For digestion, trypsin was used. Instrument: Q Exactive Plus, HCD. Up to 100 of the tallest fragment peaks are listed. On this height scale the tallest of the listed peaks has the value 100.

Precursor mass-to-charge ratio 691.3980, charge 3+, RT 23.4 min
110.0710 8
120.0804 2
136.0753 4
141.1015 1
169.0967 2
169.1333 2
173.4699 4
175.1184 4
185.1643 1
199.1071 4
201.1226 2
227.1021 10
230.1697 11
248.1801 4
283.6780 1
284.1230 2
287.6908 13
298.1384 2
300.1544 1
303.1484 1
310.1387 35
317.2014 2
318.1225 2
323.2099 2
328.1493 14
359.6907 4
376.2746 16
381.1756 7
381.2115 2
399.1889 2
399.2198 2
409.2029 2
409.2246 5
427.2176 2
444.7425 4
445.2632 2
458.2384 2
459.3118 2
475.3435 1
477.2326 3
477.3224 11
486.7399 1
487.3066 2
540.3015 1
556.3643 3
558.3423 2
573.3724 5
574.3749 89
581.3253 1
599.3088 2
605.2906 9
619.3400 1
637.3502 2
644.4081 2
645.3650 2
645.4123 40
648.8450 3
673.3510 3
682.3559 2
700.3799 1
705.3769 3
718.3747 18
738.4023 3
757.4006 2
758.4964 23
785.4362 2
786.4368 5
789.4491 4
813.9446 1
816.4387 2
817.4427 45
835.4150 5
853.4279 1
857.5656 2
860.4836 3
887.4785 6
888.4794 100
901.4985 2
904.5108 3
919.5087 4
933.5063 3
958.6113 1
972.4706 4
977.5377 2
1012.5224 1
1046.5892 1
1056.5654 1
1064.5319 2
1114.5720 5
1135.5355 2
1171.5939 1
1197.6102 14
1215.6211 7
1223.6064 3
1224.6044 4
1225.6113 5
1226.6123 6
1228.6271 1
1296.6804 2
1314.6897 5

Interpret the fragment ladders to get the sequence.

The precursor has m/z 691.3980 and charge 3+, which gives a neutral mass of 2071.172 Da.

The y series is read from the C-terminus and starts from water plus a proton (19.018):
y1 376.2746: +357.2568 = K(+229.16)
y2 477.3224: +101.0478 = T
y3 574.3749: +97.0525 = P
y4 645.4123: +71.0374 = A
y5 758.4964: +113.0841 = L/I
y6 857.5656: +99.0692 = V
y7 958.6113: +101.0457 = T
Whole peptide (MH+) minus the last y ion: 1113.57 = a gap (residues unknown)

b ions, from the N-terminus, starting at a proton (1.007):
b2 445.2632: +444.2559 = perhaps N + T, or Q + S, after taking off the terminal +229.16 (order unknown)
b3 605.2906: +160.0274 = C(+57.02)
b4 718.3747: +113.0841 = L/I
b5 817.4427: +99.0680 = V
b6 888.4794: +71.0367 = A
b8 1114.5720: +226.0926 = perhaps E + P (order unknown)
b9 1215.6211: +101.0491 = T
b10 1314.6897: +99.0686 = V

These steps get as far as [444.2559 Da]C[Carbamidomethyl]LVA[226.0926 Da]TVLAPTK[TMT6plex], leaving the gaps open. L = Leu or Ile.

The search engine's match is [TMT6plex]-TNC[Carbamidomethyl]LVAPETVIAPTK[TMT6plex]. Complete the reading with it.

Gap 444.2559 -> [TMT6plex]-TN (444.254)
Gap 226.0926 -> PE (226.095)
Whole peptide: calculated 2071.175 Da, measured 2071.172.

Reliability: confident
Fragment annotation: b6 at 888.4794; y3 at 574.3749; b5 at 817.4427; y4 at 645.4123; PET-H2O internal at 310.1387; y5 at 758.4964; b4 at 718.3747; y1 at 376.2746; PET internal at 328.1493; b9-H2O at 1197.6102; y3++ at 287.6908; intact tag at 230.1697; y2 at 477.3224; PE internal at 227.1021; b3 at 605.2906; b9 at 1215.6211; b10 at 1314.6897; b8 at 1114.5720; a5 at 789.4491; PT internal at 199.1071; a6 at 860.4836; y3-H2O at 556.3643; PETV internal at 427.2176; APE internal at 298.1384; y6 at 857.5656; b2 at 445.2632; AP internal at 169.0967; APET internal at 399.1889; y4++ at 323.2099; TV internal at 201.1226; b10-H2O at 1296.6804; y2-H2O at 459.3118; PETVI internal at 540.3015; y14+++ at 581.3253; AP-CO internal at 141.1015; y7 at 958.6113